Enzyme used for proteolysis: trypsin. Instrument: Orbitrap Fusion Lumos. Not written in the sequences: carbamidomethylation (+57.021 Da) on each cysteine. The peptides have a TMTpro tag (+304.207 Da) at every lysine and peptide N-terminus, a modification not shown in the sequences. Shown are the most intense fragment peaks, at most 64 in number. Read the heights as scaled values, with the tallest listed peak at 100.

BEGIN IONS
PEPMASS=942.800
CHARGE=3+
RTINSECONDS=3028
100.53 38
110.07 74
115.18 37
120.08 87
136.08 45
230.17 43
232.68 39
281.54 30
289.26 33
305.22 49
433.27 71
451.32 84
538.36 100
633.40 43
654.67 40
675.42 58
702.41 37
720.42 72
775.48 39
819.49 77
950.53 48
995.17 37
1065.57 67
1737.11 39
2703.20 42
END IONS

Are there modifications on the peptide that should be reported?
The answer is no.

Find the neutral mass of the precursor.
Subtract 1.00728 from the m/z and multiply the result by 3: 2825.378 Da.

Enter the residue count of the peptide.
18 residues long.

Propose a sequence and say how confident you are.
1) QLSSVMDFQEDLYCMHSK - very high, 99%

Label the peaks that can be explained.
immonium H 110.07, immonium F 120.08, immonium Y 136.08, intact tag 305.22, b(1) 433.27, y(1) 451.32, y(2) 538.36, b(3) 633.40, y(3) 675.42, b(4)-H2O 702.41, b(4) 720.42, b(5) 819.49, b(6) 950.53, b(7) 1065.57

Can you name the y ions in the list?
y1, y2 and y3.